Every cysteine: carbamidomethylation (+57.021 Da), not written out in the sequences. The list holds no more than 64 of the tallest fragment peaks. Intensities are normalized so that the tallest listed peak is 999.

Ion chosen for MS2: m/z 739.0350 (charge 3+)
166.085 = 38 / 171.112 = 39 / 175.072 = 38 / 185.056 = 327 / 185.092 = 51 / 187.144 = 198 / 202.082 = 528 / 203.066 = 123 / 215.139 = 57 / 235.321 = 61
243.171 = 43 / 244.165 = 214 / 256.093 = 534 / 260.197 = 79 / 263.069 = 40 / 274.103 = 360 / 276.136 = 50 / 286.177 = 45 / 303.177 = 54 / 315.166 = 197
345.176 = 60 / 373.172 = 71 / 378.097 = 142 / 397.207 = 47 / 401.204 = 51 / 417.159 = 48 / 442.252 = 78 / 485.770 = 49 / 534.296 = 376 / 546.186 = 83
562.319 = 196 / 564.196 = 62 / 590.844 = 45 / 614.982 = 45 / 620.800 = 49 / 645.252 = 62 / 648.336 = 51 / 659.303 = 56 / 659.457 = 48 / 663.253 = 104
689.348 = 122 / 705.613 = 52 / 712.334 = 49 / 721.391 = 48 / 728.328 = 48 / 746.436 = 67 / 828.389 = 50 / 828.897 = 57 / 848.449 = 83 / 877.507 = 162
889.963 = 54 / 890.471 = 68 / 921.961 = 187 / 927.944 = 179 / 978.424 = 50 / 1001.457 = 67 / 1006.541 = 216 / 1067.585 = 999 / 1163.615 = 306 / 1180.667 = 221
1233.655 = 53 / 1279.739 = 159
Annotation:
746.44,y7
442.25,y8^2
485.77,y9^2
1067.59,y10
534.30,y10^2
1180.67,y11
590.84,y11^2
1279.74,y12
848.45,y16^2
921.96,y17^2
203.07,b2
274.10,b3
373.17,b4
889.96,y17-CH4SO^2
185.06,b2-H2O
256.09,b3-H2O
175.07,a2
345.18,a4
171.11,AV internal
185.09,PS internal
187.14,TL-CO internal
215.14,TL internal
263.07,M[Oxidation]D internal
286.18,SVV internal
315.17,QVS internal
378.10,M[Oxidation]DD internal
401.20,DSVV internal
417.16,DDSV internal
890.47,y17-CH4SO^2 13C
Leading candidate: DSAVM[Oxidation]DDSVVIPSHQVSTLAK (99%)
Mods: oxidation on M5
Chemical formula: C93H155N25O35S
Explained intensity: 59%
Backbone bonds with an ion: 10 of 20
Order not shown by the fragments: D1-S2, D6-V9, Q15-K21

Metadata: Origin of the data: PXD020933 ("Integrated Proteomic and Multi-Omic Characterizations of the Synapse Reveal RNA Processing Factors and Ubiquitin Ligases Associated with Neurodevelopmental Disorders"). The study covers Homo sapiens and Mus musculus. Experimental condition: material: fetal cortex; time: third trimester; extract: postsynaptic density fraction. enzyme=trypsin. Acquisition: HCD on Q Exactive.